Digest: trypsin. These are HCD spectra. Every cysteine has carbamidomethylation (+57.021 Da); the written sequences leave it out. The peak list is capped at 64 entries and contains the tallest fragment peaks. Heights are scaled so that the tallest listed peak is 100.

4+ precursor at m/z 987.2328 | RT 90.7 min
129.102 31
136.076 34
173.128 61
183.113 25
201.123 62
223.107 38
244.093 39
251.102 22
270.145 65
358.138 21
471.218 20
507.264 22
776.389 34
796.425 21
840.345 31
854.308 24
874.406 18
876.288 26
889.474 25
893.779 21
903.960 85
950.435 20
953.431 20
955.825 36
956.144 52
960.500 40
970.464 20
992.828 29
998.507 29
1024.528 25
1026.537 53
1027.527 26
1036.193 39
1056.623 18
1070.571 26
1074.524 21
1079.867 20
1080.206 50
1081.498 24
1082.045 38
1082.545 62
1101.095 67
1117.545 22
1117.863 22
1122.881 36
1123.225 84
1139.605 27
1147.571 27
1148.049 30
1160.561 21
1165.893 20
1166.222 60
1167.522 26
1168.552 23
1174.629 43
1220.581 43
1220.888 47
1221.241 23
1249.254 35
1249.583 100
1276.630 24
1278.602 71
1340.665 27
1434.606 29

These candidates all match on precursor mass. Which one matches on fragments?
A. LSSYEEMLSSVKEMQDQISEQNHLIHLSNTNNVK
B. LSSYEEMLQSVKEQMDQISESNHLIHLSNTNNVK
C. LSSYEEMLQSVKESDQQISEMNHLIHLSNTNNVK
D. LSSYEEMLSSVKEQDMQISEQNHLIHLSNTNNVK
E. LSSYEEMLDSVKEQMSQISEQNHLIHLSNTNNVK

B: LSSYEEMLQSVKEQMDQISESNHLIHLSNTNNVK.

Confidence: 0.99
Peak labels: 129.102 (y1-H2O), 136.076 (imm Y), 173.128 (a2), 183.113 (b2-H2O), 201.123 (b2), 223.107 (int(SY-CO)), 244.093 (int(DQ)), 251.102 (int(SY)), 270.145 (b3-H2O), 776.389 (y7), 840.345 (b7), 889.474 (y8), 893.779 (y23³⁺), 903.960 (y16²⁺), 953.431 (b8), 955.825 (y25³⁺), 960.500 (y17²⁺), 998.507 (y26³⁺), 1024.528 (y18²⁺), 1026.537 (y9), 1036.193 (y27³⁺), 1079.867 (y28³⁺), 1080.206 (y28³⁺ 13C), 1081.498 (b9), 1082.045 (y19²⁺), 1082.545 (y19²⁺ 13C), 1122.881 (y29³⁺), 1123.225 (y29³⁺ 13C), 1139.605 (y10), 1147.571 (y20²⁺), 1165.893 (y30³⁺), 1166.222 (y30³⁺ 13C), 1249.254 (y32³⁺), 1249.583 (b11-H2O)